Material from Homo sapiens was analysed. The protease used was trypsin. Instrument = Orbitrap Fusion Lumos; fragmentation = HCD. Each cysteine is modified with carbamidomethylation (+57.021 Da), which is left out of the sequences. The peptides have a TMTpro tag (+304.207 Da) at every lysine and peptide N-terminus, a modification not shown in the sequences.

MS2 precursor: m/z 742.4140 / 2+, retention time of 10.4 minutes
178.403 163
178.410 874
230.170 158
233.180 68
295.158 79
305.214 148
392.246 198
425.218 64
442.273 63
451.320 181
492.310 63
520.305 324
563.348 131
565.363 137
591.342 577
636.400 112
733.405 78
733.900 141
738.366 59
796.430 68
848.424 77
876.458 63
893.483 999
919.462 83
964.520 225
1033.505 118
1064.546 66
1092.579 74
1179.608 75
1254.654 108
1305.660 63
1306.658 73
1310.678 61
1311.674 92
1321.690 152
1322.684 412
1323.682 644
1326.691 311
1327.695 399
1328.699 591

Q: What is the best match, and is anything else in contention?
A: SQAPCANK
Estimated probability: 0.99

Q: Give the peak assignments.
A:
305.214,whole tag
392.246,b1
451.320,y1
492.310,a2
520.305,b2
563.348,a3
565.363,y2
591.342,b3
636.400,y3
733.405,prec-H2O++
733.900,prec-NH3++
796.430,y4
848.424,b5
876.458,y5-NH3
893.483,y5
919.462,b6
964.520,y6
1033.505,b7
1092.579,y7

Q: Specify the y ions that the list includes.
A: y1, y2, y3, y4, y5, y6 and y7.

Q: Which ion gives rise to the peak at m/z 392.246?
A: Assignment for m/z 392.246: b1, i.e. the first residue (S), charge 1+.

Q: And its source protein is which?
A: Transmembrane protein 209 (TMEM209, Q96SK2), residues 297 to 304.

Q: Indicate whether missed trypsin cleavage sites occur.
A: None.